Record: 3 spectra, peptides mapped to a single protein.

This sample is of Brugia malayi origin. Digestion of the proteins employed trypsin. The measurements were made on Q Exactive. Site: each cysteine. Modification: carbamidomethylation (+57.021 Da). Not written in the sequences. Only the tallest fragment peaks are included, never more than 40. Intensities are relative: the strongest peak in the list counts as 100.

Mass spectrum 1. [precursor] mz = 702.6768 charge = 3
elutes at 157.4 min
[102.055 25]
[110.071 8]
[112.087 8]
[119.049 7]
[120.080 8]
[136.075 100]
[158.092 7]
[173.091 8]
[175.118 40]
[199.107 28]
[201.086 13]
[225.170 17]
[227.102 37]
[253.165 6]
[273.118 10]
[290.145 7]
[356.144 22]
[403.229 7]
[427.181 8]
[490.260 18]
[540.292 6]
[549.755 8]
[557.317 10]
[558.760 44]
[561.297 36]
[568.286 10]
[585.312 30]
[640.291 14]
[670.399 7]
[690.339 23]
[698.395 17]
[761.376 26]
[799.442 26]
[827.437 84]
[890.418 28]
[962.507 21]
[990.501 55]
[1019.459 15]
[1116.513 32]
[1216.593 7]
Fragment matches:
| m/z | ion |
|---|---|
| 175.12 | y1 +R |
| 290.15 | y2 +D |
| 403.23 | y3 +L |
| 490.26 | y4 +S |
| 561.30 | y5 +A |
| 690.34 | y6 +E |
| 761.38 | y7 +A |
| 890.42 | y8 +E |
| 1019.46 | y9 +E |
| 1116.51 | y10 +P |
| 558.76 | y10++ |
| 640.29 | y11++ +Y |
| 585.31 | b4 |
| 698.40 | b5 +L |
| 827.44 | b6 +E |
| 990.50 | b7 +Y |
| 1216.59 | b9 +PE |
| 158.09 | y1-NH3 |
| 273.12 | y2-NH3 |
| 549.76 | y10-H2O++ |
| 253.17 | b2-NH3 |
| 568.29 | b4-NH3 |
| 557.32 | a4 |
| 670.40 | a5 |
| 799.44 | a6 |
| 962.51 | a7 |
| 173.09 | int. EA-CO |
| 199.11 | int. PE-CO |
| 201.09 | int. EA |
| 227.10 | int. PE |
| 356.14 | int. PEE |
| 427.18 | int. PEEA |
| 102.06 | imm. E |
| 112.09 | imm. R-NH3 |
| 136.08 | imm. Y |
Proposed peptides:
1. RIWELEYPEEAEASLDR 0.99

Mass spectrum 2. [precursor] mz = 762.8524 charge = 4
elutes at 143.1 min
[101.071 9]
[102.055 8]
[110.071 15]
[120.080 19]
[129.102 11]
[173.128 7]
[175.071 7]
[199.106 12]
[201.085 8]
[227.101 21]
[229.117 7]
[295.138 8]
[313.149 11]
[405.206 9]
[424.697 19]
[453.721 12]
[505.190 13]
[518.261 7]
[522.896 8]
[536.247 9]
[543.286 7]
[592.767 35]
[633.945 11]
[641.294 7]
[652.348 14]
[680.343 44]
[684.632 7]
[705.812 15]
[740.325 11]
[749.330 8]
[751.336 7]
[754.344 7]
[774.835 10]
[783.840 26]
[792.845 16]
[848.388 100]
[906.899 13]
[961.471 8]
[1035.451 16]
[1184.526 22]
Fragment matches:
| m/z | ion |
|---|---|
| 405.21 | y4 |
| 536.25 | y5 +M |
| 751.34 | y7 +SQ |
| 848.39 | y8 +P |
| 424.70 | y8++ |
| 961.47 | y9 +I |
| 543.29 | b5 |
| 680.34 | b6 +H |
| 453.72 | b8++ +PE |
| 1184.53 | b10 +YD |
| 592.77 | b10++ |
| 641.29 | b11++ +P |
| 705.81 | b12++ +E |
| 749.33 | b13++ +S |
| 792.85 | b14++ +S |
| 906.90 | b16++ +ID |
| 633.95 | b17+++ +S |
| 129.10 | y1-H2O |
| 740.33 | b13-H2O++ |
| 783.84 | b14-H2O++ |
| 1035.45 | b19-H2O++ |
| 652.35 | a6 |
| 175.07 | int. SS |
| 199.11 | int. PE-CO |
| 227.10 | int. PE |
| 229.12 | int. ID |
| 295.14 | int. PSQ-H2O |
| 313.15 | int. PSQ |
| 505.19 | int. PEYD |
| 101.07 | imm. Q |
| 102.06 | imm. E |
| 110.07 | imm. H |
Proposed peptides:
1. IRDSAHPEYDPESSIDSSTIPSQMGSNK 0.99

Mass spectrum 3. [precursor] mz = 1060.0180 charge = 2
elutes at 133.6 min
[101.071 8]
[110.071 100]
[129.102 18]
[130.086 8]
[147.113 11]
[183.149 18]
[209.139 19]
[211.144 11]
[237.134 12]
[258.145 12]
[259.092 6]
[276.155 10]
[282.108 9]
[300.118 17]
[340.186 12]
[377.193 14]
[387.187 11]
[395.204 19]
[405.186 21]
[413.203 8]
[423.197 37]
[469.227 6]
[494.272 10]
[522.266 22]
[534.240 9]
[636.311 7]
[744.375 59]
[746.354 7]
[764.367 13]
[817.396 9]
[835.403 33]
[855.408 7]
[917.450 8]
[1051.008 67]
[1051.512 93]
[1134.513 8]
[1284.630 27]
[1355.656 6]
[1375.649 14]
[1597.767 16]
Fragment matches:
| m/z | ion |
|---|---|
| 147.11 | y1 +K |
| 276.16 | y2 +E |
| 534.24 | y4 +EE |
| 744.38 | y6 +PL |
| 1284.63 | y11 |
| 1355.66 | y12 +A |
| 1597.77 | y14 +NQ |
| 917.45 | y16++ +HV |
| 423.20 | b4 |
| 522.27 | b5 +V |
| 636.31 | b6 +N |
| 764.37 | b7 +Q |
| 835.40 | b8 +A |
| 1134.51 | b11 +PSD |
| 1375.65 | b13 +LQ |
| 129.10 | y1-H2O |
| 130.09 | y1-NH3 |
| 387.19 | y3-H2O |
| 855.41 | y7-NH3 |
| 405.19 | b4-H2O |
| 746.35 | b7-H2O |
| 817.40 | b8-H2O |
| 258.15 | a3 |
| 395.20 | a4 |
| 494.27 | a5 |
| 1051.01 | prec-H2O++ |
| 1051.51 | prec-NH3++ |
| 183.15 | int. PL-CO |
| 209.14 | int. VH-CO |
| 211.14 | int. PL |
| 237.13 | int. VH |
| 259.09 | int. EE |
| 282.11 | int. PSD-H2O |
| 300.12 | int. PSD |
| 340.19 | int. PLE |
| 413.20 | int. PSDL |
| 469.23 | int. PLEE |
| 101.07 | imm. Q |
| 110.07 | imm. H |
Proposed peptides:
1. EGVHVNQAPSDLQPLEEEK 0.99

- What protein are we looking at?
  BMA-UNC-87, isoform b (Bma-unc-87, A0A5S6PJF5).

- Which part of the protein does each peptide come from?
  EGVHVNQAPSDLQPLEEEK (123-141), IRDSAHPEYDPESSIDSSTIPSQMGSNK (223-250), RIWELEYPEEAEASLDR (359-375).

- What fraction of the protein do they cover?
  The coverage comes to 64 of 376 residues, or 17%.